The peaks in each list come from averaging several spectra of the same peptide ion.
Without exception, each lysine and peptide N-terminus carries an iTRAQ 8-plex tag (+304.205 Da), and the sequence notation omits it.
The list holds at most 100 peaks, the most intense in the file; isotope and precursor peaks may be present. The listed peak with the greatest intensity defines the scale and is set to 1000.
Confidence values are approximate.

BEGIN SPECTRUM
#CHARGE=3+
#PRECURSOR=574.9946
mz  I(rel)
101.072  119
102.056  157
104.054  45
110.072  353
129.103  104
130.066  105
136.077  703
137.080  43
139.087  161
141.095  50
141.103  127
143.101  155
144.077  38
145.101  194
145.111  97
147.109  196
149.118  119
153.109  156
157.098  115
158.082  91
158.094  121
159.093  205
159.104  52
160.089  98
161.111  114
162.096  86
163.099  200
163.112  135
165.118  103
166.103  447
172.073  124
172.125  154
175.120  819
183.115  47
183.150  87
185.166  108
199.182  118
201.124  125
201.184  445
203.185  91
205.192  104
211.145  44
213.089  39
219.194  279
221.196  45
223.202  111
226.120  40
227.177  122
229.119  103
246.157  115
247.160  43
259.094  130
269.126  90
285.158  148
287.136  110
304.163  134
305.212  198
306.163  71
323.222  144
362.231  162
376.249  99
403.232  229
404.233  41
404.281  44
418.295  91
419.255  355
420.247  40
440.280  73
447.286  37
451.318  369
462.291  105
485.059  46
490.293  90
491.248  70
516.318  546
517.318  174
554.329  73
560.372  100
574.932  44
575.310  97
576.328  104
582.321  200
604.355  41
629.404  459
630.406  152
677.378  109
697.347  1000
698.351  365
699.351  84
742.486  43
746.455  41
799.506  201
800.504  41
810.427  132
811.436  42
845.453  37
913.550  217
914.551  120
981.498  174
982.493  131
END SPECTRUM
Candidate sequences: {"GGYDINGLILVER": "secure"}
Monoisotopic mass: 1721.9619 Da
Matched intensity: 48%
Bond coverage: 12 of 12
Protein match: GTPase Era (era, P06616)
Residues: 227-239
Protein's organism: Escherichia coli
Order not fixed by the main ion series: none
Fragment ions: 175.12 is y1, 304.16 is y2, 403.23 is y3, 516.32 is y4, 629.40 is y5, 742.49 is y6, 799.51 is y7, 913.55 is y8, 362.23 is b1, 419.26 is b2, 582.32 is b3, 697.35 is b4, 810.43 is b5, 981.50 is b7, 158.09 is y1-NH3, 287.14 is y2-NH3, 554.33 is a3, 285.16 is int. ING, 102.06 is immonium E, 136.08 is immonium Y, 305.21 is whole tag, 137.08 is immonium Y isotope, 404.23 is y3 isotope, 517.32 is y4 isotope, 630.41 is y5 isotope, 698.35 is b4 isotope, 699.35 is b4 2nd isotope, 800.50 is y7 isotope, 811.44 is b5 isotope, 914.55 is y8 isotope, 982.49 is b7 isotope

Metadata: The sample originates from Escherichia coli. For these spectra the fragmentation method was HCD.